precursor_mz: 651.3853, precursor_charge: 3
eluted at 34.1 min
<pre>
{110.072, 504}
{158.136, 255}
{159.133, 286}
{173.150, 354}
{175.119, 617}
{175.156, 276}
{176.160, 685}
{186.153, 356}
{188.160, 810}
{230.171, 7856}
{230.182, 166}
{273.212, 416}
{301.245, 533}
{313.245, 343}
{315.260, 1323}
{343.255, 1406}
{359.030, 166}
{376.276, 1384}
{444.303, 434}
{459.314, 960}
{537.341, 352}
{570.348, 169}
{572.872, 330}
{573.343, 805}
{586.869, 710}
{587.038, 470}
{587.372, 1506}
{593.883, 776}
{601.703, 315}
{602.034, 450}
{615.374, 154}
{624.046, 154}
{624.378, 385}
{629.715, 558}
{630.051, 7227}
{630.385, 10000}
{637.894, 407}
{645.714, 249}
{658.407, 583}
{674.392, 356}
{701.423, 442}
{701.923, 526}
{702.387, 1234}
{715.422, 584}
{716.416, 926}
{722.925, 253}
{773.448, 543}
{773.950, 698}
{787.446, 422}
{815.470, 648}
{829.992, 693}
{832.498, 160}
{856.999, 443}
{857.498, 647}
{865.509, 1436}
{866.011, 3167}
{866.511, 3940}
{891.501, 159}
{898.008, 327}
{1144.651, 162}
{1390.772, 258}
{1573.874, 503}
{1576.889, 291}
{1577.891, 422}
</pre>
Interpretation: (+229.16)-LTEELK(+229.16)EQM(+15.99)K(+229.16)
Estimated confidence: 90%
Chemical formula: C77[13C]12H153N16[15N]3O26S
Backbone bonds with an ion: 8 of 9
Species: Mus musculus
Peaks accounted for:
- prec-CH4SO+++ 13C, 630.385
- cleaved tag, 230.171
- prec-CH4SO+++, 630.051
- y_3-CH4SO, 587.372
- b_1, 343.255
- y_1, 376.276
- a_1, 315.260
- b_4, 702.387
- y_2-CH4SO, 459.314
- y_4-CH4SO, 716.416
- b_3, 573.343
- b_6++, 586.869
- b_5, 815.470
- b_8++, 715.422
- b_2, 444.303
- a_4, 674.392
- prec-NH3+++, 645.714

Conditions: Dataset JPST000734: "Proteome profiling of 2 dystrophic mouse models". The sample originates from Mus musculus. The sample: strain: C57BL/6 background; material: tibialis anterior muscle; health: mixed: healthy and Duchenne muscular dystrophy models; time: 80 weeks of age; multiplexed genotypes: wild type, mdx, mdx52 (3 mice each); fraction: IEF fraction 70. The protease here was trypsin. The instrument was Q Exactive, and the fragmentation method was HCD.